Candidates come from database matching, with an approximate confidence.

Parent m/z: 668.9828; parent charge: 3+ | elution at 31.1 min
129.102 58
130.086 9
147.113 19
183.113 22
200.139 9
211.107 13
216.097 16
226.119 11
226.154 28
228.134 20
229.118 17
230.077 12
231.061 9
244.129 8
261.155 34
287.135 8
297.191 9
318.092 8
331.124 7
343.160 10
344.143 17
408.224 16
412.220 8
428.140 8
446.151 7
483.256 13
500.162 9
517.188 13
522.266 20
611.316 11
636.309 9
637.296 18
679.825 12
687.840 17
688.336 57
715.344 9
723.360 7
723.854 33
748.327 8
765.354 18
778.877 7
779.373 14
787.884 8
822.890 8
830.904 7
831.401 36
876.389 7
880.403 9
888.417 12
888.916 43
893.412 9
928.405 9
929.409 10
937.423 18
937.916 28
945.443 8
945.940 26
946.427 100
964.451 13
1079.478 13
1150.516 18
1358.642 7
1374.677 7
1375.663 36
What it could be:
* LNDSQAPKADAQQN[+0.9840]NFNK as its M+1 isotope: moderate, 70%
* LN[+0.9840]DSQAPKADAQQN[+0.9840]NFNK: very low, 15%
* something else: very low, 15%
A deamidated peptide is hard to tell from a heavier isotope of the unmodified one.
Observed mass: 2003.927 Da (M+1 peak)
Explained peaks, taking the likeliest candidate:
129.102 58 y1-H2O
130.086 9 y1-NH3
147.113 19 y1
183.113 22 ?
200.139 9 a2
211.107 13 b2-NH3
216.097 16 int(SQ)
226.119 11 ?
226.154 28 int(PK)
228.134 20 b2
229.118 17 ?
230.077 12 int(ND)
231.061 9 ?
244.129 8 y2-NH3
261.155 34 y2
287.135 8 int(SQA)
297.191 9 int(APK)
318.092 8 ?
331.124 7 int(DSQ)
343.160 10 b3
344.143 17 ?
408.224 16 y3
412.220 8 int(PKAD)
428.140 8 ?
446.151 7 ?
483.256 13 int(PKADA)
500.162 9 ?
517.188 13 ?
522.266 20 y4
611.316 11 int(PKADAQ)
636.309 9 ?
637.296 18 y5
679.825 12 y12-NH3 2+
687.840 17 ?
688.336 57 y12 2+
715.344 9 y13-NH3 2+
723.360 7 ?
723.854 33 y13 2+
748.327 8 y6-NH3
765.354 18 y6
778.877 7 y14-H2O 2+
779.373 14 y14-NH3 2+
787.884 8 y14 2+
822.890 8 y15-NH3 2+
830.904 7 ?
831.401 36 y15 2+
876.389 7 y7-NH3
880.403 9 y16-NH3 2+
888.417 12 ?
888.916 43 y16 2+
893.412 9 y7
928.405 9 ?
929.409 10 ?
937.423 18 y17-NH3 2+
937.916 28 ?
945.443 8 ?
945.940 26 y17 2+
946.427 100 ?
964.451 13 y8
1079.478 13 y9
1150.516 18 y10
1358.642 7 y12-NH3
1374.677 7 ?
1375.663 36 y12

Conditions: The sample was digested using trypsin. For these spectra the fragmentation method was HCD.